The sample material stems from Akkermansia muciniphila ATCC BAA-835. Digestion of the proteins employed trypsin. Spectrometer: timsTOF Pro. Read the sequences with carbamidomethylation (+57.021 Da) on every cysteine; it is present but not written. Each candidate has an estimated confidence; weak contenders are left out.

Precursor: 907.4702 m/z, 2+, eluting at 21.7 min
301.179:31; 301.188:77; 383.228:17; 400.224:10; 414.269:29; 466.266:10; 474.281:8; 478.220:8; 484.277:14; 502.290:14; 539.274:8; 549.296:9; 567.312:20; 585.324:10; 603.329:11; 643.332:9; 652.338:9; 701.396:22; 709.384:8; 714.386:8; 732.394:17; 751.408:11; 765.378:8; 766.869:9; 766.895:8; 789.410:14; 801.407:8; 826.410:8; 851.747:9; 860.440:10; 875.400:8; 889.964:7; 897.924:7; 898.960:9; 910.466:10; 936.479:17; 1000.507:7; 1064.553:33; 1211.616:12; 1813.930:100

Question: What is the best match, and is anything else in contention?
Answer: IVSTTTFGAFM[Oxidation]EVLPGK
Reliability: 0.99

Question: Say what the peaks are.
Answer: y3 (301.188) | b4-H2O (383.228) | y4 (414.269) | b5-H2O (484.277) | b5 (502.290) | b6-H2O (585.324) | b6 (603.329) | b7-H2O (732.394) | y7 (789.410) | y15++ (801.407) | b9-H2O (860.440) | precursor-NH3++ (898.960) | y8 (936.479) | y10 (1064.553) | y11 (1211.616)

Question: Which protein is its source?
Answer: Polyribonucleotide nucleotidyltransferase (pnp, B2UNA9), residues 635 to 651.

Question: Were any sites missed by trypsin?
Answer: No missed sites.

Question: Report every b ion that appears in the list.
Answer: b5 and b6.